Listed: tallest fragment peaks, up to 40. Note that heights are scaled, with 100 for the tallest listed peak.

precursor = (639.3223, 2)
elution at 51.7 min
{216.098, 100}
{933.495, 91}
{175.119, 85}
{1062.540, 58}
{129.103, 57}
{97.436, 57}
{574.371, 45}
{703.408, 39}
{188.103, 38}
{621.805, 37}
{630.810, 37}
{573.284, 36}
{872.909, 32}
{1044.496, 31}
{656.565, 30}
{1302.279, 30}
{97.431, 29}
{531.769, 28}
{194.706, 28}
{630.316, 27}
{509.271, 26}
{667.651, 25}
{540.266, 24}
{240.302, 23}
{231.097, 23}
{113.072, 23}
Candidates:
- NTETEESLAKR - 99%
Modifications: none; Chemical formula: C51H88N16O22; Precursor mass error: +3.2 ppm; Bond coverage: 5 of 10; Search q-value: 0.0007; Species: Mus musculus; Observed mass: 1276.630 Da
Assignments: 175.119: y(1), 188.103: a(2), 216.098: b(2), 231.097: int. TE, 531.769: y(9)(2+), 573.284: y(10)-H2O(2+), 574.371: y(5), 630.316: parent-H2O(2+), 630.810: parent-NH3(2+), 703.408: y(6), 933.495: y(8), 1062.540: y(9)

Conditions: In terms of species, the sample is from Mus musculus. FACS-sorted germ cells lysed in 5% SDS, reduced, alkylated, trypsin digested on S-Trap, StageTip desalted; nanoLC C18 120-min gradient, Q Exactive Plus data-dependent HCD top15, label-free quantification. The peptides result from digestion with trypsin. Acquisition: HCD on Q Exactive Plus.